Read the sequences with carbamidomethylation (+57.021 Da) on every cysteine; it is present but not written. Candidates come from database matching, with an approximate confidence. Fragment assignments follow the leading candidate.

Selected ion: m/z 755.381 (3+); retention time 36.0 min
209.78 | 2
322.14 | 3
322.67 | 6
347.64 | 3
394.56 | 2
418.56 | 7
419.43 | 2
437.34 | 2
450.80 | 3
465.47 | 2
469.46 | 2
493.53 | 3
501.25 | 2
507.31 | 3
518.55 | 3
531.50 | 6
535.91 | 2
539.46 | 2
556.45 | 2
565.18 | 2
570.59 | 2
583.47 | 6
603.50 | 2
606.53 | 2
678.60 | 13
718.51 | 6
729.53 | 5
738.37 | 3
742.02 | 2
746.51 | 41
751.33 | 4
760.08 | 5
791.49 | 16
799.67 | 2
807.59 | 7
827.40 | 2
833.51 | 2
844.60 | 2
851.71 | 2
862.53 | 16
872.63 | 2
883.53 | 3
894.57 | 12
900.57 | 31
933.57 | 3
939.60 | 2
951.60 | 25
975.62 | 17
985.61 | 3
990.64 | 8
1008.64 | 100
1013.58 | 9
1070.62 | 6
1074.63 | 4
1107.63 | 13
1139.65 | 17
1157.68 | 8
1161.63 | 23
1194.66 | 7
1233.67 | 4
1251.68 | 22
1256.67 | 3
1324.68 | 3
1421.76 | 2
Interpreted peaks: 209.78 = y4 2+, 531.50 = y5 +L, 678.60 = y6 +F, 807.59 = y7 +E, 894.57 = y8 +S, 951.60 = y9 +G, 1008.64 = y10 +G, 1107.63 = y11 +V, 1194.66 = y12 +S, 1251.68 = y13 +G, 760.08 = y16 2+ +PGI, 469.46 = b4, 583.47 = b5 +N, 746.51 = b6 +Y, 900.57 = b8 +PG, 1013.58 = b9 +I, 1070.62 = b10 +G, 535.91 = b10 2+, 1157.68 = b11 +S, 1256.67 = b12 +V, 933.57 = y9-H2O, 990.64 = y10-H2O, 883.53 = b8-NH3, 1139.65 = b11-H2O, 718.51 = a6, 985.61 = a9
Best candidate: AHLFNYPGIGSVGGSEFLATAR, probability 90%
Formula: C103H154N28O30; Monoisotopic mass: 2263.1386 Da; Measured neutral mass: 2263.121 Da

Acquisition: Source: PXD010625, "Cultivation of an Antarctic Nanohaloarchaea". The study cultivates the Antarctic nanohaloarchaeon Candidatus Nanohaloarchaeum antarcticus and shows it depends on the haloarchaeal host Halorubrum lacusprofundi. Proteomics of an enrichment co-culture rich in the nanohaloarchaeon assessed its metabolic pathways and the very large SPEARE protein. Protein from one culture was separated by gel electrophoresis into molecular-weight slices, and each slice was analysed. Sample conditions: run type: fraction series; organism: Candidatus Nanohaloarchaeum antarcticus with Halorubrum lacusprofundi (enrichment co-culture); material: cells (whole cell protein extract); extract: SDS-PAGE gel slice, in-gel trypsin digest; fraction: gel slice below 52 kDa. Digestion was done with trypsin. Which instrument? Orbitrap Fusion Lumos. Fragment masses are of low resolution, good to about 0.5 m/z.